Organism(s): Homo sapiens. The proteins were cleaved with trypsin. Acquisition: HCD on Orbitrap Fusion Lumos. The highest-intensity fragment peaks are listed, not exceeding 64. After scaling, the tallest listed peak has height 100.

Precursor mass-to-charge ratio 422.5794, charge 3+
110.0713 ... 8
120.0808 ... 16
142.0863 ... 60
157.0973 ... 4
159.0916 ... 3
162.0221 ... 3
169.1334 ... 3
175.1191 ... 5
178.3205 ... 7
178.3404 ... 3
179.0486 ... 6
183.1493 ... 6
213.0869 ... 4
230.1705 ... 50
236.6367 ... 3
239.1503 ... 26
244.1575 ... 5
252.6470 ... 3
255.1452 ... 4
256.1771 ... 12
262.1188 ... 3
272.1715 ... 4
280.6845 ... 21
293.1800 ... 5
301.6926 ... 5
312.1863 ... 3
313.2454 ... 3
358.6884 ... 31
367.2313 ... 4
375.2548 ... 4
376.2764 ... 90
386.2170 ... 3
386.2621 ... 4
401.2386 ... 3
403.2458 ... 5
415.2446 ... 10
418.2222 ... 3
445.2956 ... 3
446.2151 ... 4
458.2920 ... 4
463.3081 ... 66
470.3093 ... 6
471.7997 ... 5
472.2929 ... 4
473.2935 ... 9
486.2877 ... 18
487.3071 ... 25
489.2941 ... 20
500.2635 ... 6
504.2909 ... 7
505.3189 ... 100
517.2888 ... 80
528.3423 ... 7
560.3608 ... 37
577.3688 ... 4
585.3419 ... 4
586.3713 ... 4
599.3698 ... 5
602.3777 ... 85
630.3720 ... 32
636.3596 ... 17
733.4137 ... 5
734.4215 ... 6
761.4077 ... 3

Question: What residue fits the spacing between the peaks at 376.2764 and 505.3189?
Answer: Delta = 129.0425; match: glutamate (E) (residue mass 129.0426).

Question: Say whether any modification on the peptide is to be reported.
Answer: Yes. The peptide carries the following: a TMT 6/10/11-plex tag on K8.

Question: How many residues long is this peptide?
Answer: Its length is 8 residues.

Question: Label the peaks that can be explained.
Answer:
376.28: y1
505.32: y2
636.36: y3
256.18: b2
403.25: b3
517.29: b4
630.37: b5
761.41: b6
487.31: y2-H2O
244.16: y2-H2O^2+
239.15: b2-NH3
120.08: b2-NH3^2+
386.22: b3-NH3
500.26: b4-NH3
375.25: a3
489.29: a4
602.38: a5
733.41: a6
262.12: internal FN
418.22: internal RFN
230.17: intact tag

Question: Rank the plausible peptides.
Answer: VRFNLMEK[TMT6plex] - confident

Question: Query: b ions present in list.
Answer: b2, b3, b4, b5 and b6.

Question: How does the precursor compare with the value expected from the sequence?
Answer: The computed m/z is 422.5794; the error is therefore -0.1 ppm.